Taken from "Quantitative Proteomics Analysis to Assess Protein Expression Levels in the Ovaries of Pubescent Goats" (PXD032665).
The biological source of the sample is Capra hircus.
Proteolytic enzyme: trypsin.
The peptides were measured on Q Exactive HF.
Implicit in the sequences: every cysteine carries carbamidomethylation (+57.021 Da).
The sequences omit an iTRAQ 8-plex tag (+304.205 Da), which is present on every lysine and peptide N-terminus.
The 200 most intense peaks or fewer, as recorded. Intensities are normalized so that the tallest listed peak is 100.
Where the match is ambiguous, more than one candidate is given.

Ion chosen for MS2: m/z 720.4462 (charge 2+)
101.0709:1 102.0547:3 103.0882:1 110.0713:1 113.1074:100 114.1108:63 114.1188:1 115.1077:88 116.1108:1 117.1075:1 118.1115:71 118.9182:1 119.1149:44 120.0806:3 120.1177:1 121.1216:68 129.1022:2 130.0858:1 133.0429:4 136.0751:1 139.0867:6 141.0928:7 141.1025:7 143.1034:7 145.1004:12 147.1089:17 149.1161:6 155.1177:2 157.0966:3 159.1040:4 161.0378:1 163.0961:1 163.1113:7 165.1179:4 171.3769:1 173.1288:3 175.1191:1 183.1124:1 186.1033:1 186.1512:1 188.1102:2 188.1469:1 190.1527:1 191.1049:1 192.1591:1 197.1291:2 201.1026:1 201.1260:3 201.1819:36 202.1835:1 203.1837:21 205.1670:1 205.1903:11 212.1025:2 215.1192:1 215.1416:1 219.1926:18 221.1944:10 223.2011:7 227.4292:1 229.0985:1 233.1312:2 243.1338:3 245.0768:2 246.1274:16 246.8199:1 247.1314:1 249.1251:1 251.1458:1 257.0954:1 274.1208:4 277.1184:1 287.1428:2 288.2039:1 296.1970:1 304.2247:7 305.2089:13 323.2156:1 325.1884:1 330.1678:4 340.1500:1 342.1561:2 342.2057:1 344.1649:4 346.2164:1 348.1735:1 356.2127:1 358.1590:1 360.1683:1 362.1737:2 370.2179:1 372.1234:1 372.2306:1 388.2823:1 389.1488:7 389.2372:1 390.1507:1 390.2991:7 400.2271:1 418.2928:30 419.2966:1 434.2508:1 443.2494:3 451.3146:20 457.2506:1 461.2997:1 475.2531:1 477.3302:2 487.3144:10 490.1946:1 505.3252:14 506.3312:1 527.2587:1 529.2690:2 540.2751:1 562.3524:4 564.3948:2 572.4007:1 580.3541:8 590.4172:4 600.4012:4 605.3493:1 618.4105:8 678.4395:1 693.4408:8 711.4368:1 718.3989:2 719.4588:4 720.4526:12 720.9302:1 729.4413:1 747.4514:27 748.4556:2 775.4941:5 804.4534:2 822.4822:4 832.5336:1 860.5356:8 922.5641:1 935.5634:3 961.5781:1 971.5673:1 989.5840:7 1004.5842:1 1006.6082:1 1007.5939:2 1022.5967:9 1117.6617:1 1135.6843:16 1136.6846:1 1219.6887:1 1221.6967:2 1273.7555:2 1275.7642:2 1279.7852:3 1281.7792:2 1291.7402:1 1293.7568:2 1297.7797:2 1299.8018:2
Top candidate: LSLEIEK
Probability: 0.90
Other contenders: LSLELEK (prob. 0.10)
Leucine and isoleucine cannot be told apart here.
Modified residues: only the fixed ones | Chemical formula: C51[13C]14H114N14[15N]2O19 | Precursor mass error: -5.4 ppm | Explained intensity: 63% | Bond coverage: 6 of 6 | Precursor neutral mass: 1438.878 Da
Ions assigned for the first candidate: 451.3146 [y1] | 580.3541 [y2] | 693.4408 [y3] | 822.4822 [y4] | 935.5634 [y5] | 1022.5967 [y6] | 418.2928 [b1] | 505.3252 [b2] | 618.4105 [b3] | 747.4514 [b4] | 860.5356 [b5] | 989.5840 [b6] | 562.3524 [y2-H2O] | 1004.5842 [y6-H2O] | 487.3144 [b2-H2O] | 600.4012 [b3-H2O] | 729.4413 [b4-H2O] | 971.5673 [b6-H2O] | 390.2991 [a1] | 477.3302 [a2] | 590.4172 [a3] | 719.4588 [a4] | 832.5336 [a5] | 961.5781 [a6] | 711.4368 [parent-H2O^2+] | 356.2127 [internal LEI] | 443.2494 [internal SLEI] | 102.0547 [Imm-E] | 305.2089 [cleaved tag] | 113.1074 [tag reporter] | 114.1108 [tag reporter] | 114.1188 [tag reporter] | 115.1077 [tag reporter] | 116.1108 [tag reporter] | 117.1075 [tag reporter] | 118.1115 [tag reporter] | 119.1149 [tag reporter] | 120.1177 [tag reporter] | 121.1216 [tag reporter] | 419.2966 [b1 13C] | 506.3312 [b2 13C] | 748.4556 [b4 13C]